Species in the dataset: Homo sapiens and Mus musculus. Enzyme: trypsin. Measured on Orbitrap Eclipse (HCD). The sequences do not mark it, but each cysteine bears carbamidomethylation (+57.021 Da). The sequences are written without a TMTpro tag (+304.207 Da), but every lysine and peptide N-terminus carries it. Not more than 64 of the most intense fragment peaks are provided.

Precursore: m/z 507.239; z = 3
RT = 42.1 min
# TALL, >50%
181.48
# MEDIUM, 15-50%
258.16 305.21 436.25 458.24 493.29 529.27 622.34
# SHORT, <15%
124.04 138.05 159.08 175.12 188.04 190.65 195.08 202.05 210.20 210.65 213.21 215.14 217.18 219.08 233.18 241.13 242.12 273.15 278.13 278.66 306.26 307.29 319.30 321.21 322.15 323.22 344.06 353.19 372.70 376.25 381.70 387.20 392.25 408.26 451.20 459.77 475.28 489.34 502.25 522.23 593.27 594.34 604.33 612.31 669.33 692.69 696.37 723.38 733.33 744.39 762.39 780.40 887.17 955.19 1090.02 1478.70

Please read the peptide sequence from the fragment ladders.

The precursor appears at m/z 507.239 with charge 3+; its neutral mass is 1518.695 Da.

y-ion ladder, read starting at the C-terminus, from H2O plus a proton (19.018):
y1 175.12: +156.10 = R
y2 322.15: +147.03 = M(+15.99)
y3 451.20: +129.05 = E
y4 522.23: +71.03 = A
y5 593.27: +71.04 = A
Last y ion to MH+: 926.43 = a gap (residues unknown)

b series, read from the N-terminus, starting from a proton (1.007):
b1 392.25: +391.24 = S with the terminal +304.21
b2 493.29: +101.04 = T
b3 622.34: +129.05 = E
b4 723.38: +101.04 = T
b5 780.40: +57.02 = G

Joining the ladders at b 780.40 and y 593.27: 147.04 = M(+15.99)

The sequence assigned to this spectrum is STETGM[Oxidation]AAEM[Oxidation]R, and its computed mass is 1518.698 Da.

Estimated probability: 0.99
Fragment ions: 175.12 (y1) | 258.16 (y2-CH4SO) | 305.21 (cleaved tag) | 322.15 (y2) | 387.20 (y3-CH4SO) | 392.25 (b1) | 451.20 (y3) | 458.24 (y4-CH4SO) | 475.28 (b2-H2O) | 493.29 (b2) | 522.23 (y4) | 529.27 (y5-CH4SO) | 593.27 (y5) | 594.34 (a3) | 604.33 (b3-H2O) | 622.34 (b3) | 723.38 (b4) | 733.33 (y7-CH4SO) | 762.39 (b5-H2O) | 780.40 (b5)